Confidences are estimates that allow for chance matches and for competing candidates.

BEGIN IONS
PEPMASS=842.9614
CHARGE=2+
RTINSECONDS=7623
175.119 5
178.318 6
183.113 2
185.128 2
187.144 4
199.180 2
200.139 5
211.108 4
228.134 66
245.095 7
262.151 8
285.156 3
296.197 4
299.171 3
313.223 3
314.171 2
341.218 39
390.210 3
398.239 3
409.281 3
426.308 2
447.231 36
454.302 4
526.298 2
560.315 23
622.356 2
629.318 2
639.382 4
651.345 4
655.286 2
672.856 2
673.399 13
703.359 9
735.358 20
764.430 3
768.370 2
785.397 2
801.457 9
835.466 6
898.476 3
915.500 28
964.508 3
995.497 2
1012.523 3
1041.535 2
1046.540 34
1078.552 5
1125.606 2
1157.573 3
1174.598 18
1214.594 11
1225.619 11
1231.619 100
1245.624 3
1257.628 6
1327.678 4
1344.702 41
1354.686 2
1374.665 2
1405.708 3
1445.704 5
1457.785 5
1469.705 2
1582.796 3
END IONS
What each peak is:
175.119  y1 +R
262.151  y2 +S
390.210  y3 +Q
447.231  y4 +G
560.315  y5 +I
673.399  y6 +I
801.457  y7 +Q
915.500  y8 +N
1046.540  y9 +M
1174.598  y10 +Q
1231.619  y11 +G
1344.702  y12 +L
672.856  y12++
1457.785  y13 +I
228.134  b2 +LN
341.218  b3 +I
454.302  b4 +L
639.382  b6 +GQ
1012.523  b9 +MNQ
1125.606  b10 +I
898.476  y8-NH3
1157.573  y10-NH3
1214.594  y11-NH3
1327.678  y12-NH3
211.108  b2-NH3
622.356  b6-NH3
995.497  b9-NH3
200.139  a2
313.223  a3
426.308  a4
299.171  LGQ internal
398.239  NILG internal
Putative peptide: LNILGQMNQIIGQSR (very high)
Theoretical neutral mass: 1683.9090 Da | Mass error: -0.5 ppm | Share of listed intensity explained: 78% | Backbone bonds with an ion: 13 of 14
Likely co-fragmented peptide: TLPM(+15.99)FNEALTFVER [z=2] - y5 651.345, y6 764.430, y7 835.466, y8 964.508, y9 1078.552, y10 1225.619, y12 1469.705, y13 1582.796

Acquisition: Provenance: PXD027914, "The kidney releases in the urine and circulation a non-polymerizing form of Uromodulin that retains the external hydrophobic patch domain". Recorded for this sample: organism: Homo sapiens; method: Orbitrap Fusion Lumos, trypsin digest, EThcD. For digestion, trypsin was used. The spectra were recorded with HCD fragmentation.